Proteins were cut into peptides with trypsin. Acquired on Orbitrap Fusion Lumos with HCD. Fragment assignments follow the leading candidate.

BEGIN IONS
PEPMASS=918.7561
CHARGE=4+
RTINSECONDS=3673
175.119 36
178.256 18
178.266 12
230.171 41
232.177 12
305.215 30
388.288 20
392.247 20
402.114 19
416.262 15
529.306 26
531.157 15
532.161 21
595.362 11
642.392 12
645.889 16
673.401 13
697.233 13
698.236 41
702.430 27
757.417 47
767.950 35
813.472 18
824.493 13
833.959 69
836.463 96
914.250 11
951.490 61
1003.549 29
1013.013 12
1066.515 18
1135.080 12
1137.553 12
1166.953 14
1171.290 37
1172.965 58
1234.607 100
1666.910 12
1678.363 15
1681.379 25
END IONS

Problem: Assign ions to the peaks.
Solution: 175.119 is y1, 305.215 is cleaved tag, 392.247 is b1, 416.262 is y3, 529.306 is b2, 595.362 is b5^2, 642.392 is b3, 645.889 is b6^2, 673.401 is y6, 702.430 is b7^2, 757.417 is b4, 767.950 is b8^2, 813.472 is b13^3, 824.493 is b9^2, 833.959 is y12^2, 836.463 is y7, 914.250 is precursor-H2O^4, 951.490 is y8, 1003.549 is b12^2, 1013.013 is y15^2, 1066.515 is y9, 1135.080 is y17^2, 1137.553 is y10, 1234.607 is y11, 1666.910 is y12

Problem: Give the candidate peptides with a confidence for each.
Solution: (tmtpro)-SHIDK(tmtpro)TLMLNEDK(tmtpro)PADDYSAVLQR [near certain]

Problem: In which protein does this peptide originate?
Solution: Sarcalumenin (Srl, Q7TQ48), residues 35 to 58.

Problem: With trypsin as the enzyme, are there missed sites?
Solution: Uncut after K5; total 1.

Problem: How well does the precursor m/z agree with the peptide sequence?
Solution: Using the theoretical m/z of 918.7525, one obtains an error of +3.9 ppm.

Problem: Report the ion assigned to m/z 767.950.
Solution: Assignment for m/z 767.950: b8^2, i.e. the first 8 residues (SHIDKTLM), charge 2+.